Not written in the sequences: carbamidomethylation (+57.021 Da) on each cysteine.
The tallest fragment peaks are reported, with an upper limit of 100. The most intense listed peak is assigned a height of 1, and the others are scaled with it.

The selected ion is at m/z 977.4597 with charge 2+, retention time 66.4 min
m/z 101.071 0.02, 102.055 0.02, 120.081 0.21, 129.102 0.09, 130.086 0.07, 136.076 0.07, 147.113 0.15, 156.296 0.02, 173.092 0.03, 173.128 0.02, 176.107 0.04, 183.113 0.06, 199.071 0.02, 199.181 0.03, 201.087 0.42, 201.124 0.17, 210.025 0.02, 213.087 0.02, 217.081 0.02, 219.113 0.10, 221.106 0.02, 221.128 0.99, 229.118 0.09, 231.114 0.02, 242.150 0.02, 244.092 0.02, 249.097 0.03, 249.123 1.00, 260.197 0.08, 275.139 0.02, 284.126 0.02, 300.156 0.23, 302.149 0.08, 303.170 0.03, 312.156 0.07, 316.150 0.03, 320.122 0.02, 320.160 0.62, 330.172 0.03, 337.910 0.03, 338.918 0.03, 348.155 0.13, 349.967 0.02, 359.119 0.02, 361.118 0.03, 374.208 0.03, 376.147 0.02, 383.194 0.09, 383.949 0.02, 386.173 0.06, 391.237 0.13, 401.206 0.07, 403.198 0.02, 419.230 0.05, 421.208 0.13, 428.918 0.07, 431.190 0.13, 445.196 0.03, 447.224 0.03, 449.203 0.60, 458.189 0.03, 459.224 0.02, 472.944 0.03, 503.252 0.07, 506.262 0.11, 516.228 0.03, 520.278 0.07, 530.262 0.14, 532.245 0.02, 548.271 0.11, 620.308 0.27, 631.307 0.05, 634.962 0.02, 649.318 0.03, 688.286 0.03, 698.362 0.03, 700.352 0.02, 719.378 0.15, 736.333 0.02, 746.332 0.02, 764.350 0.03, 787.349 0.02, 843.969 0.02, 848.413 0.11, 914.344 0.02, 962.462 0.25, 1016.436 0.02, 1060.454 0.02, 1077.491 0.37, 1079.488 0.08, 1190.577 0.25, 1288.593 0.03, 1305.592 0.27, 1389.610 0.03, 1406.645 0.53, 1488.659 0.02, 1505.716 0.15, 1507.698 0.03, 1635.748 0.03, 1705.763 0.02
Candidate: TFAEVTDLDNEVNDMLK (99%)
Formula: C83H132N20O32S
Calculated mass: 1952.9037 Da
Error: +0.6 ppm
Matched intensity: 86%
Source protein: Laminin subunit gamma 1 (LAMC1, A0ABI7WDT1)
Location: 1416-1432
Species: Felis catus
Stretches of unproven order: T1-F2
Assigned peaks:
249.123 → b2
221.128 → a2
320.160 → b3
449.203 → b4
1406.645 → y12
201.087 → AE internal
1077.491 → y9
620.308 → y5
1305.592 → y11
962.462 → y8
1190.577 → y10
300.156 → AEV internal
120.081 → immonium F
201.124 → VT internal
719.378 → y6
1505.716 → y13
147.113 → y1
530.262 → b5-H2O
391.237 → y3
348.155 → FAE internal
421.208 → a4
431.190 → b4-H2O
506.262 → y4
548.271 → b5
848.413 → y7
219.113 → FA internal
129.102 → y1-H2O
229.118 → EV internal
302.149 → b3-H2O
260.197 → y2
401.206 → AEVT internal
130.086 → y1-NH3
520.278 → a5
183.113 → VT-H2O internal
631.307 → b6-H2O
173.092 → AE-CO internal
649.318 → b6
764.350 → b7
445.196 → EVTD internal
361.118 → NDM internal
458.189 → DLDN internal
447.224 → FAEV internal
316.150 → VTD internal
1389.610 → y12-NH3
374.208 → y3-NH3
746.332 → b7-H2O
231.114 → b2-H2O
217.081 → TD internal
1060.454 → y9-NH3
244.092 → NE internal
199.071 → TD-H2O internal
102.055 → immonium E
359.119 → DNE internal
173.128 → VT-CO internal

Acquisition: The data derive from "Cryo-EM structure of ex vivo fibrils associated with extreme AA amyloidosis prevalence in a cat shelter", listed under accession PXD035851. Species: Felis catus. AA amyloid fibrils were extracted post-mortem from the kidney of a domestic short hair cat that died of renal failure in a shelter with high AA amyloidosis prevalence. The fibril extract was analysed by cryo-EM for structure and by LC-MS/MS to identify the fibril protein (serum amyloid A). There is a single proteomics run and no comparison groups. The sample: strain: domestic short hair; material: kidney; health: AA amyloidosis with renal failure; setting: animal shelter. For digestion, trypsin was used. Recorded with HCD fragmentation (instrument: Q Exactive).